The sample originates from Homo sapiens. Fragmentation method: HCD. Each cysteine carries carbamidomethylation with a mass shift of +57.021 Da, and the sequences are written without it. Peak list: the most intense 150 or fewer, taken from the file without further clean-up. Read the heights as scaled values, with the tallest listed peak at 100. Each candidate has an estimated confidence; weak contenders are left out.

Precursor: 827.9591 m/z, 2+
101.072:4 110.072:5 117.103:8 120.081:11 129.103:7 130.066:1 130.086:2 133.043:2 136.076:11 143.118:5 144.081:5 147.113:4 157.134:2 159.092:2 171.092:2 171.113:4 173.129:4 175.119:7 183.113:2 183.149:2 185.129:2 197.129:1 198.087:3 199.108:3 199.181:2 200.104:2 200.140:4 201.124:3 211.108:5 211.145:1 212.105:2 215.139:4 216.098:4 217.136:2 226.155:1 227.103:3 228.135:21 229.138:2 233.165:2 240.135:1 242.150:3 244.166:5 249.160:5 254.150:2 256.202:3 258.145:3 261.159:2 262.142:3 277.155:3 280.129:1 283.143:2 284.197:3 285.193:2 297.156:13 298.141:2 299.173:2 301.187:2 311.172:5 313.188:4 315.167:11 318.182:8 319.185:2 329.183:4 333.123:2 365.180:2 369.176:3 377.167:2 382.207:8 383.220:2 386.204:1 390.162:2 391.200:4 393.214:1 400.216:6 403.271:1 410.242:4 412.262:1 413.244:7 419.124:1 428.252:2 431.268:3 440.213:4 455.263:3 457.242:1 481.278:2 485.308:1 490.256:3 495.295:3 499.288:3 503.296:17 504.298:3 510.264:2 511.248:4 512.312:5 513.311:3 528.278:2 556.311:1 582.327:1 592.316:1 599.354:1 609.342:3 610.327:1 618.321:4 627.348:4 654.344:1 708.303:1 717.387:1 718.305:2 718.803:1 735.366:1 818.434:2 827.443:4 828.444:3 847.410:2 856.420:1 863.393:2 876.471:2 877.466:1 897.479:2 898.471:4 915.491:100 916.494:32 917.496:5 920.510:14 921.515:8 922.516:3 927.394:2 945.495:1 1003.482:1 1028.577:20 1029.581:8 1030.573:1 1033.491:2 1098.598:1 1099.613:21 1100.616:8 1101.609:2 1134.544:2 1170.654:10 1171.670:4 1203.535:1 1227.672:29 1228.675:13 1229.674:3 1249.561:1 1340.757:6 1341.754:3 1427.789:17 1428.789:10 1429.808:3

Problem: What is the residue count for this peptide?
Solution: 16 residues.

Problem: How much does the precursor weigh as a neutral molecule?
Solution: In daltons, 1653.904, from (m/z − 1.00728) × 2.

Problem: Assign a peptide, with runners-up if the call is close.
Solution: VQSLGAAIPTVDLQSR (near certain)

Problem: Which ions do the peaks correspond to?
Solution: 175.119: y1, 503.296: y4, 618.321: y5, 717.387: y6, 818.434: y7, 915.491: y8, 1028.577: y9, 1099.613: y10, 1170.654: y11, 1227.672: y12, 1340.757: y13, 1427.789: y14, 228.135: b2, 315.167: b3, 428.252: b4, 556.311: b6, 627.348: b7, 897.479: y8-H2O, 898.471: y8-NH3, 211.108: b2-NH3, 297.156: b3-H2O, 298.141: b3-NH3, 410.242: b4-H2O, 609.342: b7-H2O, 610.327: b7-NH3, 200.140: a2, 599.354: a7, 143.118: internal LG-CO, 157.134: internal AI-CO, 171.113: internal LG, 173.129: internal SL-CO, 183.113: internal SL-H2O, 183.149: internal IP-CO, 185.129: internal AI, 198.087: internal QS-H2O, 199.108: internal PT, 200.104: internal GAA, 201.124: internal SL, 211.145: internal IP, 216.098: internal QS, 240.135: internal SLG-H2O, 242.150: internal LQ, 258.145: internal SLG, 311.172: internal QSL-H2O, 313.188: internal LGAA, 329.183: internal QSL, 386.204: internal QSLG, 654.344: internal PTVDLQ, 101.072: Imm-Q, 229.138: b2 M+1, 504.298: y4 M+1, 916.494: y8 M+1, 917.496: y8 M+2, 1029.581: y9 M+1, 1100.616: y10 M+1, 1228.675: y12 M+1, 1229.674: y12 M+2, 1341.754: y13 M+1, 1428.789: y14 M+1